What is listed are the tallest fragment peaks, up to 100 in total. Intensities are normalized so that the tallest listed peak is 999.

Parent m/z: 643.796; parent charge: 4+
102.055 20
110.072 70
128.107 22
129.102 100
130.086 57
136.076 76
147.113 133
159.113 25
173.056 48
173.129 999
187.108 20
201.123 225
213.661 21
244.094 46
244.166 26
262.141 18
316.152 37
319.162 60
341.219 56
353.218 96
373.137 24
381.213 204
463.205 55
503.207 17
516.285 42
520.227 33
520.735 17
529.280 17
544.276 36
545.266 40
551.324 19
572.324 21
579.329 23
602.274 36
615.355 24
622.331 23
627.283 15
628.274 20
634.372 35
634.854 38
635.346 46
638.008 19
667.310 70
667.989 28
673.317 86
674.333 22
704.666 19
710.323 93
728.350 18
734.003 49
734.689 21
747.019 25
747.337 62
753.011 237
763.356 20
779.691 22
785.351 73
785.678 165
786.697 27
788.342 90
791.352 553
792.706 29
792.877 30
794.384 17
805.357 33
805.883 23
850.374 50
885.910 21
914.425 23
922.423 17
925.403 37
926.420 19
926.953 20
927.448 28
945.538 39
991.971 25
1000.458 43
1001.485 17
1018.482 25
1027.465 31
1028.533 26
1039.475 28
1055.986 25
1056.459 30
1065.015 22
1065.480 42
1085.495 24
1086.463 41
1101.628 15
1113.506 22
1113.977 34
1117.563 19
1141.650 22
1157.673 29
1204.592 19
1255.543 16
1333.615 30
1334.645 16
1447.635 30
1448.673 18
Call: SLDGAEFSRPASVSENHDAGPEGDK
Assignment confidence: 99%
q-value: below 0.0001
Source protein: Band 4.1-like protein 1 (Epb41l1, Q9Z2H5)
Taxon: Mus musculus
Residues whose order the peaks leave open: S1-L2, F7-R9, P10-E15, G20-E22
Peaks accounted for:
102.055  imm E
110.072  imm H
129.102  y1-H2O+
130.086  y1-NH3+
147.113  y1+
159.113  int(SV-CO)
173.056  int(DG)
173.129  a2+
187.108  int(SV)
201.123  b2+
244.094  int(EN)
262.141  y2+
316.152  b3+
319.162  y3+
373.137  int(DGAE)
463.205  y9++
520.227  y10++
602.274  y6+
667.310  y19+++
673.317  y7+
710.323  y20+++
734.003  y21+++
753.011  y22+++
788.342  y8+
791.352  y23+++
805.357  y16++
925.403  y9+
1000.458  y19++
1055.986  y20-H2O++

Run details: The sample analysed here came from Mus musculus. Enzyme: trypsin. Fragmentation by HCD; spectra measured on Q Exactive HF.